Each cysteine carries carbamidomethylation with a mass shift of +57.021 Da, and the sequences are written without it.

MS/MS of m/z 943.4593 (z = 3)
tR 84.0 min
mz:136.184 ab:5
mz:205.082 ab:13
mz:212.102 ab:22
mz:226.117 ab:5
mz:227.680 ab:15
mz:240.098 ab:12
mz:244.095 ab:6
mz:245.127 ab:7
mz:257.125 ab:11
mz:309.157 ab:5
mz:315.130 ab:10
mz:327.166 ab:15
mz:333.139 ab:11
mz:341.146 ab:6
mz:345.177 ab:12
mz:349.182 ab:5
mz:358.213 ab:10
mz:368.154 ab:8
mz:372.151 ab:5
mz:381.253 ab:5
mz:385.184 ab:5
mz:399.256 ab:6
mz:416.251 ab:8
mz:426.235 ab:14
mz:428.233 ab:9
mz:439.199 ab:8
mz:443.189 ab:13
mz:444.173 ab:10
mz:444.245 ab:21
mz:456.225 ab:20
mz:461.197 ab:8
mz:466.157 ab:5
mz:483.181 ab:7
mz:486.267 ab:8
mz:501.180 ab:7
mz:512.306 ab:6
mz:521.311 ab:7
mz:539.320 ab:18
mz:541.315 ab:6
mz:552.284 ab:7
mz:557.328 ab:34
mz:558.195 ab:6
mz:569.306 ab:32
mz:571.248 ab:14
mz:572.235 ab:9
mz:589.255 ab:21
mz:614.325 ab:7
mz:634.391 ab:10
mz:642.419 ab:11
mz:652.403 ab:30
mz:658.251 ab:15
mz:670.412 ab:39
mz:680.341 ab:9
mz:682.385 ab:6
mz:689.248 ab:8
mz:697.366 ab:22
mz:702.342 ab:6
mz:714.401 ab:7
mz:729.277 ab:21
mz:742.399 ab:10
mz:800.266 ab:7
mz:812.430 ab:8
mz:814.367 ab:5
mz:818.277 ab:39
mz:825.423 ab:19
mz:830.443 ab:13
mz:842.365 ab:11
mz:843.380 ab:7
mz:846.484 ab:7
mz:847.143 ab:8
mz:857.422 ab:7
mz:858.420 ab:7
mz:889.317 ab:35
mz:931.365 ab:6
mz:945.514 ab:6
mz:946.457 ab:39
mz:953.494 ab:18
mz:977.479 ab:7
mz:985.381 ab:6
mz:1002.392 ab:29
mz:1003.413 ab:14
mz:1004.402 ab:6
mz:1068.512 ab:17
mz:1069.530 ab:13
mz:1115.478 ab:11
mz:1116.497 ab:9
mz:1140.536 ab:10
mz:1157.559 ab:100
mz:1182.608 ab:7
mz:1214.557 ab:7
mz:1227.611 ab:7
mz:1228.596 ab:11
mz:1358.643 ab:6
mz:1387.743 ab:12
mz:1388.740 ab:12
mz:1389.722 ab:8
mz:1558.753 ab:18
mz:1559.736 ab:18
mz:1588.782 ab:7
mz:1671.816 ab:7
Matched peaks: {"205.082": "y(2)", "333.139": "y(3)", "461.197": "y(4)", "589.255": "y(5)", "702.342": "y(6)", "946.457": "y(8)", "1157.559": "y(10)", "345.177": "b(4)", "444.245": "b(5)", "557.328": "b(6)", "670.412": "b(7)", "830.443": "b(8)", "1227.611": "b(12)", "1358.643": "b(13)", "1671.816": "b(16)", "315.130": "y(3)-18", "443.189": "y(4)-18", "444.173": "y(4)-17", "571.248": "y(5)-18", "572.235": "y(5)-17", "1140.536": "y(10)-17", "327.166": "b(4)-18", "426.235": "b(5)-18", "539.320": "b(6)-18", "652.403": "b(7)-18", "812.430": "b(8)-18", "416.251": "a(5)", "642.419": "a(7)", "309.157": "int. PNP", "341.146": "int. PQD", "358.213": "int. PFI", "372.151": "int. QQD", "385.184": "int. QQQ", "399.256": "int. SVVL", "456.225": "int. PNPF", "486.267": "int. PFIQ", "501.180": "int. CPQD", "569.306": "int. PNPFI", "614.325": "int. PFIQQ", "658.251": "int. PQDGME", "697.366": "int. PNPFIQ"}
Match: GTSVVLICPQDGMEAIPNPFIQQQDA (confidence 99%)
Modifications: only the fixed ones
Formula: C122H194N32O41S2
Theoretical neutral mass: 2827.3521 Da
Intensity explained: 51%
Bonds covered: 14 of 25
Taxon: Homo sapiens

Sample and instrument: The biological material was derived from Homo sapiens. Conditions of this sample: material: colon biopsy tissue; clinical group: severe ulcerative colitis; treatment: none (no infliximab history). Proteolysis was carried out with trypsin. Acquisition details: instrument Orbitrap Exploris 480, fragmentation HCD.